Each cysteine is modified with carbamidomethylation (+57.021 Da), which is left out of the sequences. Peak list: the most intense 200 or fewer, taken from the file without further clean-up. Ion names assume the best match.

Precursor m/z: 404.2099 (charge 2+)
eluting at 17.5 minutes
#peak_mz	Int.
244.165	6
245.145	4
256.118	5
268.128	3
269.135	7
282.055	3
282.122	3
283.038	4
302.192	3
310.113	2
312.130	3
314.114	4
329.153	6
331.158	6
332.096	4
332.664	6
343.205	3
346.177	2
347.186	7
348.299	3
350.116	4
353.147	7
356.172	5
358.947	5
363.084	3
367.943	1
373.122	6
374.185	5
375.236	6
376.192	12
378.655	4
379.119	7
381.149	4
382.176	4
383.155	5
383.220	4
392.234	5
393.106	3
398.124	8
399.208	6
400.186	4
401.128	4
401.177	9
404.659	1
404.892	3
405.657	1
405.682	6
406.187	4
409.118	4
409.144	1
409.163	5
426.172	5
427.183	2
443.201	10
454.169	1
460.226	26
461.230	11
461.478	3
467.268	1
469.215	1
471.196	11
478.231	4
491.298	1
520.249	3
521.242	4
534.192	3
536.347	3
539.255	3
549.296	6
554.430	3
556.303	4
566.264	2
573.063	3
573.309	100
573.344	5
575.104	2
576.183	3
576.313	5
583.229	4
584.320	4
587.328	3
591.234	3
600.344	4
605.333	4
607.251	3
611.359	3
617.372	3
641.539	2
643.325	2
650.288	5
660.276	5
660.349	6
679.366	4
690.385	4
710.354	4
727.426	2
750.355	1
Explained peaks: y3-17 (329.15), y3 (346.18), y4-17 (443.20), y4 (460.23), y4 isotope (461.23), y5 (573.31)
Sequence: SFLNGNR
Reliability: 85%
Theoretical neutral mass: 806.4035 Da | Matched intensity: 30% | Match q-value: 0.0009 | Protein: Formyltetrahydrofolate deformylase (purU, Q579C8) | Position in protein: 271-277 | Species: Brucella abortus | Measured neutral mass: 806.405 Da

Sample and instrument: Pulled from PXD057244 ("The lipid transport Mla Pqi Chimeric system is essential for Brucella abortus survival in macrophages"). Organism: Brucella abortus. Sample details: material: cell lysate; extract: Strep-tag affinity pull-down of MpcA (MagStrep XT beads). Enzyme used for proteolysis: trypsin. Acquired on timsTOF Pro.